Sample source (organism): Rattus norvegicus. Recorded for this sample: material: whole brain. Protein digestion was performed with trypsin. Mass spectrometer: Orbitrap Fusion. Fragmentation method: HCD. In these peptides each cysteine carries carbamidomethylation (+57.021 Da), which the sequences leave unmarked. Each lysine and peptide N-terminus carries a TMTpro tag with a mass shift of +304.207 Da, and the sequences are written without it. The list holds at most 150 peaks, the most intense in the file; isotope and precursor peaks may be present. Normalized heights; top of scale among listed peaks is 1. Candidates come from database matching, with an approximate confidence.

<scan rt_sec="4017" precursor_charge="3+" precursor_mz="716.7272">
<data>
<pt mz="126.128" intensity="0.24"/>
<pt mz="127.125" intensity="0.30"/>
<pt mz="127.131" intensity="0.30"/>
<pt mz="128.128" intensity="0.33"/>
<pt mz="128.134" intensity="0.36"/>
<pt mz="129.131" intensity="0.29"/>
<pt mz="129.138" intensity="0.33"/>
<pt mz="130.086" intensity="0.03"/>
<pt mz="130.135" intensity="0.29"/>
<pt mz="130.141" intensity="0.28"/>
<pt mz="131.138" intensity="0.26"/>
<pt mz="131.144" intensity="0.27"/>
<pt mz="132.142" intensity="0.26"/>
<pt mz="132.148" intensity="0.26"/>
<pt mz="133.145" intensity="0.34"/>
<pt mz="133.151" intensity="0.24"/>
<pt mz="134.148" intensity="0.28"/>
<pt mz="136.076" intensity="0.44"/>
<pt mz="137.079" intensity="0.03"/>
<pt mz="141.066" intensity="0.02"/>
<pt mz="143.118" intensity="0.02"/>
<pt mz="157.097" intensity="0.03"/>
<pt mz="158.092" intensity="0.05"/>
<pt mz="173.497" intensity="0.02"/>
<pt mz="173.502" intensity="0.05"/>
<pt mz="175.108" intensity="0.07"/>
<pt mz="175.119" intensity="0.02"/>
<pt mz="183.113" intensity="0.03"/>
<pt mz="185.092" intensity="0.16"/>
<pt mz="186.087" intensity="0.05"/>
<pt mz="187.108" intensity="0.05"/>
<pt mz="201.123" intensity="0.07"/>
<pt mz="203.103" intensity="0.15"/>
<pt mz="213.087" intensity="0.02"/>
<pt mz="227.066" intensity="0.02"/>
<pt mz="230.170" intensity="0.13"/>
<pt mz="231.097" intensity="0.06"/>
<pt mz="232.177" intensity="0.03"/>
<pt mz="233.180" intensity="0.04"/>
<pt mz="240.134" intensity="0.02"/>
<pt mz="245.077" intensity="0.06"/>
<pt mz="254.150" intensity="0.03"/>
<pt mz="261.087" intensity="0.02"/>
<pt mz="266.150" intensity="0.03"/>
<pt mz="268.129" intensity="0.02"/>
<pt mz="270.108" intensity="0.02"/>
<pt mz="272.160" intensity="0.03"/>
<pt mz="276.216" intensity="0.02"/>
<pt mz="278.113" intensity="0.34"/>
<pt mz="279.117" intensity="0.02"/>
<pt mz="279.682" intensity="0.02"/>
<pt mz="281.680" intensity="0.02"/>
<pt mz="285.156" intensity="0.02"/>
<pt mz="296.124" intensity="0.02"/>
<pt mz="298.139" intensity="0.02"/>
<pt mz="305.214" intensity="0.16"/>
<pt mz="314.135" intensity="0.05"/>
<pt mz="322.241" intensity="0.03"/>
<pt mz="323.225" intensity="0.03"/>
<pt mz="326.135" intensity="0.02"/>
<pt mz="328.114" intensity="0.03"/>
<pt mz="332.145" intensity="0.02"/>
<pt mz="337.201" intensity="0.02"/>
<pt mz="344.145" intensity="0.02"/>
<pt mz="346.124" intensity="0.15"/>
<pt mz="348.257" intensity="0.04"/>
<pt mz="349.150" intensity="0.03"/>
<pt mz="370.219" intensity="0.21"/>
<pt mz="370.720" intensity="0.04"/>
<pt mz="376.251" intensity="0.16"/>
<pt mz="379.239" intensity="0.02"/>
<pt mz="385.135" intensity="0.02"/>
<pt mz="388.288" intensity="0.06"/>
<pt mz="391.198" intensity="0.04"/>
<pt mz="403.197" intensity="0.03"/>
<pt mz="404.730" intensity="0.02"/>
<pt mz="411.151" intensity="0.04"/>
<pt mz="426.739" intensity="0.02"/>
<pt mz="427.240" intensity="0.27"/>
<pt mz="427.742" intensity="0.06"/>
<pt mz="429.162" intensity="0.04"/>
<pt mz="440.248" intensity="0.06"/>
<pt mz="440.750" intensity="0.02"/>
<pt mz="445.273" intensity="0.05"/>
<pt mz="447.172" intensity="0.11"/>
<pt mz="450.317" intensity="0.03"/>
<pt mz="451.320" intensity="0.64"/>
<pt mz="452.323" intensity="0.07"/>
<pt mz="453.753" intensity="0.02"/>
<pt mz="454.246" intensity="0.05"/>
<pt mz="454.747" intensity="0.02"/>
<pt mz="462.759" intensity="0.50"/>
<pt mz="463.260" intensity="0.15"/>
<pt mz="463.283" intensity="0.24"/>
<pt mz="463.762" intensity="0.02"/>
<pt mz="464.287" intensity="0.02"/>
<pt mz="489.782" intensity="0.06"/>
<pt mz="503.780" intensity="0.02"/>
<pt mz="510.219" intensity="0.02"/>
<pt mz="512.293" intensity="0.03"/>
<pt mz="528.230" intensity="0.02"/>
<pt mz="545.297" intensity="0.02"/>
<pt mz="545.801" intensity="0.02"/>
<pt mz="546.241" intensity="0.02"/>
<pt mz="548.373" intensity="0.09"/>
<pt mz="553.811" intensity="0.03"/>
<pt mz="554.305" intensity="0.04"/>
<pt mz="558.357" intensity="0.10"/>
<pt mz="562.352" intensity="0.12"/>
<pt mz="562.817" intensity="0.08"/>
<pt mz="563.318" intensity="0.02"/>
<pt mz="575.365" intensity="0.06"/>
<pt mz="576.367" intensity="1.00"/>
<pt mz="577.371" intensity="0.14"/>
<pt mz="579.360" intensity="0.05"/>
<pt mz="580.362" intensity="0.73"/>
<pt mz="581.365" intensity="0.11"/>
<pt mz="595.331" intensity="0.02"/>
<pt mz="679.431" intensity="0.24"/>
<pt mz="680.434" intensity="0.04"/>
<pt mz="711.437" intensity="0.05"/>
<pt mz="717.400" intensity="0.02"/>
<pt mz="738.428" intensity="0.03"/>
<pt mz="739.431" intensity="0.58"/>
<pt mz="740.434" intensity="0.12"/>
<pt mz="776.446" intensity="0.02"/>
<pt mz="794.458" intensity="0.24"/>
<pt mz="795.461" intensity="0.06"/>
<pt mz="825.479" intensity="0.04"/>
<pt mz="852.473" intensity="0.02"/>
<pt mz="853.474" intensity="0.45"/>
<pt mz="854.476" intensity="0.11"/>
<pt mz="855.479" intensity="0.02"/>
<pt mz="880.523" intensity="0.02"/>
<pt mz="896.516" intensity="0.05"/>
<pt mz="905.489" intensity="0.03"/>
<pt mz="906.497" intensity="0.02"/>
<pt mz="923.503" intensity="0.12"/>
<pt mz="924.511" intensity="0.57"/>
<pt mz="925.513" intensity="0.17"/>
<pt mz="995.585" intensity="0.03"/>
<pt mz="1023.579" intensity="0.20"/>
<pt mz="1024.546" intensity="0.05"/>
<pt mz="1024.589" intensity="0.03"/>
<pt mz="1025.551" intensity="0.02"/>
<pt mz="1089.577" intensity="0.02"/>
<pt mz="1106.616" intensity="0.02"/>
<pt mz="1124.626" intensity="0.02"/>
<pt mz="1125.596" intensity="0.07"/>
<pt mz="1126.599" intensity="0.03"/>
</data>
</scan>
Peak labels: y1 at 451.320, y2 at 580.362, y3 at 679.431, y4 at 794.458, y5 at 923.503, y6 at 1024.546, y7 at 1125.596, b1 at 376.251, b2 at 463.283, b3 at 576.367, b4 at 739.431, b5 at 853.474, b6 at 924.511, b7 at 1023.579, b8 at 1124.626, y2-H2O at 562.352, y2-H2O++ at 281.680, y4-H2O at 776.446, y5-H2O at 905.489, b2-H2O at 445.273, b3-H2O at 558.357, b8-H2O at 1106.616, a1 at 348.257, a3 at 548.373, a4 at 711.437, a5 at 825.479, a6 at 896.516, a7 at 995.585, int. NA-CO at 158.092, int. TT-CO at 175.108, int. SL-H2O at 183.113, int. TT-H2O at 185.092, int. NA at 186.087, int. SL at 201.123, int. TT at 203.103, int. TE-H2O at 213.087, int. ED-H2O at 227.066, int. TE at 231.097, int. ED at 245.077, int. AVT-H2O at 254.150, int. AVT at 272.160, int. YN at 278.113, int. NAV at 285.156, int. TTE-H2O at 314.135, int. EDV-H2O at 326.135, int. TED-H2O at 328.114, int. TTE at 332.145, int. EDV at 344.145, int. TED at 346.124, int. YNA at 349.150, int. LYN at 391.198, int. TTED at 447.172, immonium Y at 136.076, tag ion at 305.214, tag reporter at 126.128, tag reporter at 127.125, tag reporter at 127.131, tag reporter at 128.128, tag reporter at 128.134, tag reporter at 129.131, tag reporter at 129.138, tag reporter at 130.135, tag reporter at 130.141, tag reporter at 131.138, tag reporter at 131.144, tag reporter at 132.142, tag reporter at 132.148, tag reporter at 133.145, tag reporter at 133.151, tag reporter at 134.148, immonium Y iso1 at 137.079, int. YN iso1 at 279.117, y1 iso1 at 452.323, b2 iso1 at 464.287, b3 iso1 at 577.371, y2 iso1 at 581.365, y3 iso1 at 680.434, b4 iso1 at 740.434, y4 iso1 at 795.461, b5 iso1 at 854.476, b5 iso2 at 855.479, y5-H2O iso1 at 906.497, b6 iso1 at 925.513, b7 iso1 at 1024.589, y6 iso1 at 1025.551, y7 iso1 at 1126.599
Peptide: ASLYNAVTTEDVEK (99%)
Modifications: only the fixed ones; Theoretical neutral mass: 2147.1607 Da; Mass error: -0.4 ppm; Matched intensity: 82%; Cleavages seen: 13 of 13; Order not shown by the fragments: none